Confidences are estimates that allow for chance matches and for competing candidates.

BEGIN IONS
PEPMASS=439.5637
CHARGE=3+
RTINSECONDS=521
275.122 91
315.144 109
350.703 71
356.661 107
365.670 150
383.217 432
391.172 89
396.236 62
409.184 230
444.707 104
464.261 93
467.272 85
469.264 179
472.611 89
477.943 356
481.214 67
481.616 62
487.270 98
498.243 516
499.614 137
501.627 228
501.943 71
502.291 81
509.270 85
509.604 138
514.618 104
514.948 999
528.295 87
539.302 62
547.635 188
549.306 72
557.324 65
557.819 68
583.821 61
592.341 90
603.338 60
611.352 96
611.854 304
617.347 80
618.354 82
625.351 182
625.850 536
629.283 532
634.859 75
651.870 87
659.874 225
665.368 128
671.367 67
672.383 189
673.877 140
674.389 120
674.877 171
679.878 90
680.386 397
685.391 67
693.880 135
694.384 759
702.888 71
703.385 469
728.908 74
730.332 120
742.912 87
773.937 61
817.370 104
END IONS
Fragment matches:
ion	m/z
y5	629.28
y6	730.33
y7	817.37
Rank 1: SVLLSSTFVYNS
Conf.: favoured

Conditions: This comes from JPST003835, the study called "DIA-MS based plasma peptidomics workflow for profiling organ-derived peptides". The origin of the sample is Mus musculus. Experimental condition: material: cerebellum; extract: endogenous peptide extract. Undigested sample; no protease applied. The instrument was timsTOF HT.